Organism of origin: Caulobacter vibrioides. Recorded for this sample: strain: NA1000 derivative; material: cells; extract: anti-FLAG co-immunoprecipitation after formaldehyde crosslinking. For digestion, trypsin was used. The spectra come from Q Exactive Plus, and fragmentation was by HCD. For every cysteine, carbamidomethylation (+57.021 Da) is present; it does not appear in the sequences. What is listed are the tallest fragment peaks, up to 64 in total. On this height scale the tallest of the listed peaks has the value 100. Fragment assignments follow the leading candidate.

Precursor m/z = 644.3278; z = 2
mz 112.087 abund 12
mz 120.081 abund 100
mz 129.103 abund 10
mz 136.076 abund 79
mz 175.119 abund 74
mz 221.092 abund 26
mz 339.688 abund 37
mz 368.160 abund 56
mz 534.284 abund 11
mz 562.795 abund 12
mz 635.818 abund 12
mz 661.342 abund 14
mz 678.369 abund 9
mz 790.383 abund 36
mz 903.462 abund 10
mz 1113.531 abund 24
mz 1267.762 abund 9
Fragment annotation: 175.12: y_1 +R, 678.37: y_5, 339.69: y_5++, 534.28: y_8++ +FIE, 562.80: y_9++ +G, 221.09: b_2 +YG, 368.16: b_3 +F, 1113.53: b_9, 661.34: y_5-NH3, 790.38: y_6-NH3, 903.46: y_7-NH3, 635.82: parent-NH3++, 112.09: Imm-R-NH3, 120.08: Imm-F, 136.08: Imm-Y
Peptide: YGFIESPYRR (almost certain)
Modifications: none; Calculated monoisotopic mass: 1286.6408 Da; Explained intensity: 96%; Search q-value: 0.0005; Protein match: DNA-directed RNA polymerase subunit beta (rpoB, B8GZW7); Location: 592-601; Observed mass: 1286.641 Da; Order not shown by the fragments: I4-E5, S6-R9